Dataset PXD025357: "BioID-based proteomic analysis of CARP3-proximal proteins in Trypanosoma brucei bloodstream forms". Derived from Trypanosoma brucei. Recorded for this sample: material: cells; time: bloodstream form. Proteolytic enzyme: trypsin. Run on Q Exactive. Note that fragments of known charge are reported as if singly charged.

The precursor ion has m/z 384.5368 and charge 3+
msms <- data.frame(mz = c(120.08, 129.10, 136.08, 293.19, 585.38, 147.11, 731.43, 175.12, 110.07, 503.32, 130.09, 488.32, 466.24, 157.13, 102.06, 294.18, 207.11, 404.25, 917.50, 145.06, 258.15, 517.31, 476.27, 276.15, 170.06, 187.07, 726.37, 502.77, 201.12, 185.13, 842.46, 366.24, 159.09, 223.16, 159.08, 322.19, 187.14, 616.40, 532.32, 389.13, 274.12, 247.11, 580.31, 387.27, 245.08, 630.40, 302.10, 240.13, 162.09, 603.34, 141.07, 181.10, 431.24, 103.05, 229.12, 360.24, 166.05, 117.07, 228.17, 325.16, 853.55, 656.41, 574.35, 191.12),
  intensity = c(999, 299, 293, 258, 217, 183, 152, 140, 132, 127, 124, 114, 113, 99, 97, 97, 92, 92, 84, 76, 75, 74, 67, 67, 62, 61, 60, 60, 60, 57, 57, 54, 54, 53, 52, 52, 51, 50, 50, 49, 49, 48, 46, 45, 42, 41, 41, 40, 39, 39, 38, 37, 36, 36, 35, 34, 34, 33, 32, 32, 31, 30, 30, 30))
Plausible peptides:
1. FSGEDIVKEK (99%)
Chemical formula: C51H82N12O18 | Calculated mass: 1150.5870 Da | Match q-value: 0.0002 | Precursor neutral mass: 1150.589 Da | Stretches of unproven order: G3-E4
Fragment annotation: immonium F 120.08, y1-H2O 129.10, y1 147.11, y6 731.43, y4 503.32, y1-NH3 130.09, immonium E 102.06, a2 207.11, y3 404.25, y8 917.50, y2-H2O 258.15, y2 276.15, y9++ 502.77, y7-H2O 842.46, y5 616.40, int(SGED) 389.13, b3-H2O 274.12, int(GED) 302.10